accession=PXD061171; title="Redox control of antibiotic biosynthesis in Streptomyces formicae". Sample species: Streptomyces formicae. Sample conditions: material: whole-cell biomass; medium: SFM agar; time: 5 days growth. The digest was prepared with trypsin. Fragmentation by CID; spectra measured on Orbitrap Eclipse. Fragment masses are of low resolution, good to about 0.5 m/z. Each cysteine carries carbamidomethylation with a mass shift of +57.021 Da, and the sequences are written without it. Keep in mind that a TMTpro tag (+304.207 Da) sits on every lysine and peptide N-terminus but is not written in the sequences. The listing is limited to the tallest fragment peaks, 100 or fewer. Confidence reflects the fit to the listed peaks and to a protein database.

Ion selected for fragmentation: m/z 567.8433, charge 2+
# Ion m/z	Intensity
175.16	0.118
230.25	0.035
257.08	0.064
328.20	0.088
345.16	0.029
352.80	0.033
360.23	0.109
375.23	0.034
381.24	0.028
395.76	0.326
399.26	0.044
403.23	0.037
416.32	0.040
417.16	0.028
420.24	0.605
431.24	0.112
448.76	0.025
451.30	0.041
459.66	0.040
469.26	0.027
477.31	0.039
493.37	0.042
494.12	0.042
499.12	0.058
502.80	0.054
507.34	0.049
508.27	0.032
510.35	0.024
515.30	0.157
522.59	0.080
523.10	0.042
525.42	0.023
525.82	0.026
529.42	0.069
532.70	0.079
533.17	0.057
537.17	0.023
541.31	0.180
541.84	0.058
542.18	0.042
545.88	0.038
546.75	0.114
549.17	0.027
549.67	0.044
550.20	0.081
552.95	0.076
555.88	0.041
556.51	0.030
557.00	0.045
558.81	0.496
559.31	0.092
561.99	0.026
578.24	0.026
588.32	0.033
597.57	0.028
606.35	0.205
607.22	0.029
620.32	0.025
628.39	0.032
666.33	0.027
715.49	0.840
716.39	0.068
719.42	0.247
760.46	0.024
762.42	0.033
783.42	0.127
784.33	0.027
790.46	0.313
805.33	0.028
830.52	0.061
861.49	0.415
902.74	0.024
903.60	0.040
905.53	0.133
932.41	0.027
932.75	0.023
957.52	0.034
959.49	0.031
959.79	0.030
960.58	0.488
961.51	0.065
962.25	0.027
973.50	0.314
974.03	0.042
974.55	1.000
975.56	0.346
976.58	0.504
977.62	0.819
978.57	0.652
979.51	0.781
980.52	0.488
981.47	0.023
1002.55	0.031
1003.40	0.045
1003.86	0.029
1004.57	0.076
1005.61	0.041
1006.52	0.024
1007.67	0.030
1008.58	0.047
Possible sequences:
1) DSVIAAVR	99%
PTMs: only the fixed ones; Molecular formula: C43[13C]7H88N12[15N]2O15; Monoisotopic mass: 1133.6729 Da; Explained intensity: 33%; Backbone bonds with an ion: 7 of 7; Precursor neutral mass: 1133.672 Da; Stretches of unproven order: none
Annotated peaks:
175.16 → y1
345.16 → y3
416.32 → y4
529.42 → y5
628.39 → y6
715.49 → y7
420.24 → b1
507.34 → b2
606.35 → b3
719.42 → b4
790.46 → b5
861.49 → b6
960.58 → b7
328.20 → y3-NH3
399.26 → y4-NH3
588.32 → b3-H2O
558.81 → precursor-H2O 2+
607.22 → b3 13C
716.39 → y7 13C
961.51 → b7 13C